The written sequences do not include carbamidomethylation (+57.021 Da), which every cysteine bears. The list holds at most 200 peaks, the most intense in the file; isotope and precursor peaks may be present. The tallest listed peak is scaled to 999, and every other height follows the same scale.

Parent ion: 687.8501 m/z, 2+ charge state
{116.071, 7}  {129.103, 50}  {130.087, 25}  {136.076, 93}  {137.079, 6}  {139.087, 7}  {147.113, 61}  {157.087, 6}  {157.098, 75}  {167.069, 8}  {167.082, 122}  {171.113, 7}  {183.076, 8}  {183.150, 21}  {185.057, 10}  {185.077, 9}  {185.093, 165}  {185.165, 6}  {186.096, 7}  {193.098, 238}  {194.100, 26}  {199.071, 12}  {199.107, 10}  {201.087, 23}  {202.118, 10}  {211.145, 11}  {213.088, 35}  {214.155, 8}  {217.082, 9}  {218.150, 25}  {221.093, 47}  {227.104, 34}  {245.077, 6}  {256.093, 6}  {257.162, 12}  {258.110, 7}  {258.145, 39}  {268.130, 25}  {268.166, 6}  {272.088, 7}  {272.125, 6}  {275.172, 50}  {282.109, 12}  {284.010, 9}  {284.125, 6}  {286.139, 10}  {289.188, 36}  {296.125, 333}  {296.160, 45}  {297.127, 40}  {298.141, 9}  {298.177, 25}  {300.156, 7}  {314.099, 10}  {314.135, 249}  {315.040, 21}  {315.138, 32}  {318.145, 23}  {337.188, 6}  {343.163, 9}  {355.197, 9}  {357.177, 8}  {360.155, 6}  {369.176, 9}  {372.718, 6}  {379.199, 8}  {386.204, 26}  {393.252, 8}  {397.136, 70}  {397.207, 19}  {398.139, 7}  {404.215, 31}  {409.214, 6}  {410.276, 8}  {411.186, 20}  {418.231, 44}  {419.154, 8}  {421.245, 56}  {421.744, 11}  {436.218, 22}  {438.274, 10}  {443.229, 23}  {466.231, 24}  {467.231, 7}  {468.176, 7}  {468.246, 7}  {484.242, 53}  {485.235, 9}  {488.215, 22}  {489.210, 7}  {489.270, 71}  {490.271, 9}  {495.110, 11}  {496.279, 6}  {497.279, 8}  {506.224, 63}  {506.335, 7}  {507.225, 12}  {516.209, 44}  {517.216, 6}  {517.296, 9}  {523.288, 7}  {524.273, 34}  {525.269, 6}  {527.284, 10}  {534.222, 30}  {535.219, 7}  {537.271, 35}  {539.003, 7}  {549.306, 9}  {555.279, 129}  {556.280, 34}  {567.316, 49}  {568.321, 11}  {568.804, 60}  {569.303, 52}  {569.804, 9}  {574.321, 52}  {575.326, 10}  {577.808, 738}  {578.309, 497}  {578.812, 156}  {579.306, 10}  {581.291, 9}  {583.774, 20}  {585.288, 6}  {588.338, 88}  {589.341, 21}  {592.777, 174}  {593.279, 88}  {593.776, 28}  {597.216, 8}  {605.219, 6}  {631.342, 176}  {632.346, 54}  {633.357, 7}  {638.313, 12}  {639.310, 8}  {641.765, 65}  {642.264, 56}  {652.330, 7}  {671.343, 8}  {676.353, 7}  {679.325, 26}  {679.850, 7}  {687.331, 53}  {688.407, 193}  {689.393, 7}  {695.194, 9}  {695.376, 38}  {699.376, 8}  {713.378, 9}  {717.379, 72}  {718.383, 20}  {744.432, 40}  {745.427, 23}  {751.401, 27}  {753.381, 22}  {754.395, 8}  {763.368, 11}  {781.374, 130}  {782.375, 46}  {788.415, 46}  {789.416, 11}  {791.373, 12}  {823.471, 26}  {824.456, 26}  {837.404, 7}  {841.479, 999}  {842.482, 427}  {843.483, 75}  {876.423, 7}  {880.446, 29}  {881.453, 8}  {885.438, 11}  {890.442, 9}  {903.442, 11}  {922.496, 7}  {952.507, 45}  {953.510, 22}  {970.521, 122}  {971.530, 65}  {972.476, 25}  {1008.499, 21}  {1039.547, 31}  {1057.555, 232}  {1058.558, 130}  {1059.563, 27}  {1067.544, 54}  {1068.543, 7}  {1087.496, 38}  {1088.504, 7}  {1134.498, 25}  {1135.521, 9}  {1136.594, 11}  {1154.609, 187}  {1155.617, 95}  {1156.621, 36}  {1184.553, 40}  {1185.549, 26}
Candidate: GYPSEPLGGLEQK
Certainty: confident
Share of listed intensity explained: 70%
Bonds covered: 11 of 12
Neutral mass: 1373.686 Da
Fragment matches: 147.113 y1, 275.172 y2, 404.215 y3, 517.296 y4, 574.321 y5, 631.342 y6, 744.432 y7, 372.718 y7 2+, 841.479 y8, 421.245 y8 2+, 970.521 y9, 1057.555 y10, 1154.609 y11, 577.808 y11 2+, 221.093 b2, 318.145 b3, 534.222 b5, 129.103 y1-H2O, 130.087 y1-NH3, 257.162 y2-H2O, 258.145 y2-NH3, 386.204 y3-H2O, 823.471 y8-H2O, 824.456 y8-NH3, 952.507 y9-H2O, 1039.547 y10-H2O, 1136.594 y11-H2O, 568.804 y11-H2O 2+, 516.209 b5-H2O, 193.098 a2, 506.224 a5, 157.098 internal PS-CO, 167.082 internal PS-H2O, 171.113 internal LG, 183.150 internal PL-CO, 185.093 internal PS, 199.071 internal SE-H2O, 199.107 internal EP-CO, 211.145 internal PL, 217.082 internal SE, 227.104 internal EP, 258.110 internal EQ, 268.166 internal PLG, 296.125 internal PSE-H2O, 300.156 internal GLE, 314.135 internal PSE, 357.177 internal GGLE, 397.207 internal EPLG, 411.186 internal PSEP, 438.274 internal PLGGL, 524.273 internal PSEPL, 567.316 internal PLGGLE, 581.291 internal PSEPLG, 136.076 imm. Y, 137.079 imm. Y M+1, 186.096 internal PS M+1, 194.100 a2 M+1, 297.127 internal PSE-H2O M+1, 315.138 internal PSE M+1, 421.744 y8 2+ M+1, 507.225 a5 M+1, 517.216 b5-H2O M+1, 568.321 internal PLGGLE M+1, 569.303 y11-H2O 2+ M+1, 569.804 y11-H2O 2+ M+2, 575.326 y5 M+1, 578.309 y11 2+ M+1, 578.812 y11 2+ M+2, 632.346 y6 M+1, 842.482 y8 M+1, 843.483 y8 M+2, 953.510 y9-H2O M+1, 971.530 y9 M+1, 1058.558 y10 M+1, 1059.563 y10 M+2, 1155.617 y11 M+1, 1156.621 y11 M+2

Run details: The sample is from Homo sapiens. Fragmentation = HCD.